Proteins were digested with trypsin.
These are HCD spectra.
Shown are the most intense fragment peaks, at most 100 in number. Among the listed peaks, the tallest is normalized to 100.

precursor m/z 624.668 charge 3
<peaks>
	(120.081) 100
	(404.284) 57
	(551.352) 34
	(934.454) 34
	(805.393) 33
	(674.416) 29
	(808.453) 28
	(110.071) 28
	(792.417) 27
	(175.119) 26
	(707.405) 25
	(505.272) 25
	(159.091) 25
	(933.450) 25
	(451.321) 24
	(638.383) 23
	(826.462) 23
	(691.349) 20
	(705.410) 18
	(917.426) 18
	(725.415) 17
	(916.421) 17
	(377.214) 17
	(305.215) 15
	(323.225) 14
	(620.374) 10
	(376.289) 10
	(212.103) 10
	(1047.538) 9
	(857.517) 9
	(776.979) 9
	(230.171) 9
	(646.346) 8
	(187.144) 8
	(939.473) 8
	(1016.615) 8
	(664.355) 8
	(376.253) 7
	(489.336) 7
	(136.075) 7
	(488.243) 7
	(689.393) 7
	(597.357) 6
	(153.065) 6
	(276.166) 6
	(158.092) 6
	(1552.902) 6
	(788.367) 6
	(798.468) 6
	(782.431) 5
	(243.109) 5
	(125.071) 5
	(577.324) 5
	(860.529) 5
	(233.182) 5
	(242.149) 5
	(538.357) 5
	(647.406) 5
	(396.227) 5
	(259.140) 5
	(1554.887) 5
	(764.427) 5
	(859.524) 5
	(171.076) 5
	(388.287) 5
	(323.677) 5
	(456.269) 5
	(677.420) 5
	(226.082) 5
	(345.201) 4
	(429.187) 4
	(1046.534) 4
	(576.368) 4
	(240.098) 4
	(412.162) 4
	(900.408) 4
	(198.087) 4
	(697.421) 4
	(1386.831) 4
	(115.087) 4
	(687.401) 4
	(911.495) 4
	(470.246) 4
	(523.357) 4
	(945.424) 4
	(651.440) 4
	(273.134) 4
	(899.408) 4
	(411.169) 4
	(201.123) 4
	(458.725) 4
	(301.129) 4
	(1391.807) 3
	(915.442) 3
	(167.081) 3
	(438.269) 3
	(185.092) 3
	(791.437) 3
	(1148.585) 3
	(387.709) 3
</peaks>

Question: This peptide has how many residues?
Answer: It contains 13 residues.

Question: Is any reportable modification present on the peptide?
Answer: Yes. On the peptide: a TMTpro tag on the N-terminus.

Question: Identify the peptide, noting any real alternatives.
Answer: [+304.2071]-VFSSTLQNWQTTR, 0.99

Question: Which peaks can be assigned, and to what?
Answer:
imm F: 120.08
y1-NH3: 158.09
imm W: 159.09
y1: 175.12
internal LQ: 242.15
internal QN: 243.11
y2-NH3: 259.14
internal NW-CO: 273.13
y2: 276.17
internal NW: 301.13
tag ion: 305.22
a1: 376.29
y3: 377.21
b1: 404.28
internal QNW: 429.19
y4-NH3: 488.24
y4: 505.27
a2: 523.36
b2: 551.35
b3-H2O: 620.37
b3: 638.38
y5: 691.35
a4: 697.42
b4-H2O: 707.41
b4: 725.42
y6-NH3: 788.37
a5: 798.47
y6: 805.39
b5-H2O: 808.45
b5: 826.46
y7-H2O: 915.44
y7-NH3: 916.42
y7-NH3 isotope: 917.43
y7: 933.45
y8: 1046.53